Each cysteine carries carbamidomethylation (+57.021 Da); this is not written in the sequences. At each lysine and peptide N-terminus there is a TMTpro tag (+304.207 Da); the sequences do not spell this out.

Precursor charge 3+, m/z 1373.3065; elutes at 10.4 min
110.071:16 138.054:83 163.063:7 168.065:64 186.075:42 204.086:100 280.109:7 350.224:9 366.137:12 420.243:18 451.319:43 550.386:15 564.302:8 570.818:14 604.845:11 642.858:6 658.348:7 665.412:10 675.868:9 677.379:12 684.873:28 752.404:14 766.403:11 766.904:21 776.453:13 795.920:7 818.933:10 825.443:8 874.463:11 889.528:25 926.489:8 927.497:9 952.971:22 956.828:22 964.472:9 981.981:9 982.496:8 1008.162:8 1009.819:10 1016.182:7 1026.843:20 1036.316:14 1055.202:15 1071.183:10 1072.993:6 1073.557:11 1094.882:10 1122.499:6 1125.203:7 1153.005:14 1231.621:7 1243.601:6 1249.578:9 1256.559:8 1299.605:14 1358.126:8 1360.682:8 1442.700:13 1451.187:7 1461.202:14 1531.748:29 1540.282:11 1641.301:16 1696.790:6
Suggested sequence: DGSIVIHNLDYSDNGTFTCDVK plus an N-glycan near 1038 Da; its composition is open, taking the precursor as the M+1 isotope peak (prob. 90%)
Ions assigned: 204.086 [HexNAc]; 138.054 [HexNAc fragment]; 168.065 [HexNAc-2H2O]; 451.319 [y1]; 186.075 [HexNAc-H2O]; 684.873 [b10^2+]; 889.528 [b6]; 952.971 [b15^2+]; 766.904 [b11^2+ isotope]; 1026.843 [Y0^3+]; 420.243 [b1]; 1641.301 [Y1^2+]; 110.071 [imm. H]; 550.386 [y2]; 570.818 [b8^2+]; 366.137 [HexHexNAc]; 677.379 [b4]; 1073.557 [y6]; 766.403 [b11^2+]; 665.412 [y3]; 927.497 [y5 isotope]; 675.868 [b10-18^2+]; 825.443 [y4]; 926.489 [y5]; 1256.559 [b20-17^2+]; 1231.621 [y8]

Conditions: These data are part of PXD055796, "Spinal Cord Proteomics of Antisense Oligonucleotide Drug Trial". The sample was obtained from Homo sapiens. Conditions of this sample: run type: fraction series; material: spinal cord tissue; extract: high-pH reversed-phase peptide fraction; fraction: 57. Digestion protease: trypsin. These are HCD spectra acquired on Orbitrap Astral.